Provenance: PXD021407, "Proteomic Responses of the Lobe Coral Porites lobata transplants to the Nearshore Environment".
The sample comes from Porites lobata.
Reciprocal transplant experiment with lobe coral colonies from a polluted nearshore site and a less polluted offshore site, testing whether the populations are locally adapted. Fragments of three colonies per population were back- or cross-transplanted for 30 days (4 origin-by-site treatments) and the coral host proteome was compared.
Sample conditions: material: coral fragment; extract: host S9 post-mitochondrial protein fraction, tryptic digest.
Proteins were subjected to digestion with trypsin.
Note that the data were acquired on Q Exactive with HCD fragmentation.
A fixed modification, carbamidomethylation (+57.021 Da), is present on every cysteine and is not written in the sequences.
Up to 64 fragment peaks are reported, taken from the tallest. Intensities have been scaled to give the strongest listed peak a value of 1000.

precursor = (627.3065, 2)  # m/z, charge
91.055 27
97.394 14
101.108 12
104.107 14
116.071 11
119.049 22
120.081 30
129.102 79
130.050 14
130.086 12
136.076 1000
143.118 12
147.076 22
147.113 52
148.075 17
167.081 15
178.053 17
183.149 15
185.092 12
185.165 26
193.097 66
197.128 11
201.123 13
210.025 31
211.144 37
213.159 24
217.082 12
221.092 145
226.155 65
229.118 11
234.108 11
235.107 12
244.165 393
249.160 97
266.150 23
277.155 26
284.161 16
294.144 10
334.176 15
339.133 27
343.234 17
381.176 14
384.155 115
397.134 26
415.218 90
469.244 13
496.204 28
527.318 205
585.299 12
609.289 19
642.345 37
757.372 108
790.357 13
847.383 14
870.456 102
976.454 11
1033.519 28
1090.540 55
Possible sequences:
1) YGYLDDPSVPK, 0.99
Modifications: none
Molecular formula: C58H84N12O19
Bond coverage: 9 of 10
Source protein: Glucose-6-phosphate 1-dehydrogenase (PLOB_00009937, A0ABN8NC68)
Protein positions: 336-346
What each peak is: imm(Y) (136.08) | y2 (244.17) | y5 (527.32) | b2 (221.09) | b3 (384.16) | y7 (757.37) | y8 (870.46) | internal YL-CO (249.16) | y1-H2O (129.10) | a2 (193.10) | y2-H2O (226.16) | y10 (1090.54) | y1 (147.11) | y6 (642.35) | y9 (1033.52) | internal YL (277.16) | internal PSV-H2O (266.15) | y3 (343.23) | internal PSV (284.16) | internal GYL (334.18) | internal PS-H2O (167.08) | internal LD-CO (201.12) | y1-NH3 (130.09) | internal PS (185.09) | imm(K) (101.11) | internal VP (197.13) | internal LD (229.12)